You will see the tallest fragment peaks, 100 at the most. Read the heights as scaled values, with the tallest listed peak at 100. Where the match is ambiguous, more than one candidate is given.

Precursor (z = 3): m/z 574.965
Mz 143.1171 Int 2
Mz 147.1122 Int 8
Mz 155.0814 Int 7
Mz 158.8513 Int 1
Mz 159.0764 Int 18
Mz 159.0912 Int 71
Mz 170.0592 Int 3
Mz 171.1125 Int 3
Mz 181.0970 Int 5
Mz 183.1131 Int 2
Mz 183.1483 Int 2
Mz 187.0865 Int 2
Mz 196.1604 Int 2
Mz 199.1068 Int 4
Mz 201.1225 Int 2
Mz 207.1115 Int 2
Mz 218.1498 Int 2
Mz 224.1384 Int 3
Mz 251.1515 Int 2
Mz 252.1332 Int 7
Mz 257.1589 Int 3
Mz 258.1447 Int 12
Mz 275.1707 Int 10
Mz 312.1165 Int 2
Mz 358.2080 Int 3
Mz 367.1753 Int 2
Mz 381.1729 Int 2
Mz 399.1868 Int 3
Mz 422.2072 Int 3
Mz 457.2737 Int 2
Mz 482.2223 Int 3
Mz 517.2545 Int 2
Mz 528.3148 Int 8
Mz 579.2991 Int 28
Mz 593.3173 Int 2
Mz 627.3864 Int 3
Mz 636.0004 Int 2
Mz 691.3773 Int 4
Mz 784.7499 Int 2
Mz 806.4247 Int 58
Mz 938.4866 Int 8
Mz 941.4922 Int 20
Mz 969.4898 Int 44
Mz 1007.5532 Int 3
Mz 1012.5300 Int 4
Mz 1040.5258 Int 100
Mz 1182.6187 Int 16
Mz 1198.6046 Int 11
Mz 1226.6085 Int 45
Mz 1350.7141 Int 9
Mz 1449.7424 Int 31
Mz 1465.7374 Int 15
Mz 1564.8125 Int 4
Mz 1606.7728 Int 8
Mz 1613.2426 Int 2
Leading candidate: SAVDAGAFIRPTFDQK
Estimated confidence: 0.90
Other contenders: none
Formula: C77H119N21O24
Organism: Caenorhabditis elegans
Observed mass: 1721.873 Da
Order not shown by the fragments: S1-A2, A5-D14
Fragment ions:
y1 147.11
y2 275.17
y12 1350.71
y13 1465.74
y14 1564.81
b2 159.08
b3 258.14
y2-H2O 257.16
y3-NH3++ 187.09

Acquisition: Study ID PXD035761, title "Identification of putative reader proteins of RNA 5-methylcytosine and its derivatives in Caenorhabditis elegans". The biological source of the sample is Caenorhabditis elegans. Experimental condition: material: whole worm lysate, RNA bait pulldown; time: gravid adult; medium: NGM plates with E. coli HB101. Peptides were produced with trypsin as the protease. Instrument: Q Exactive. Note that fragments of known charge are reported as if singly charged.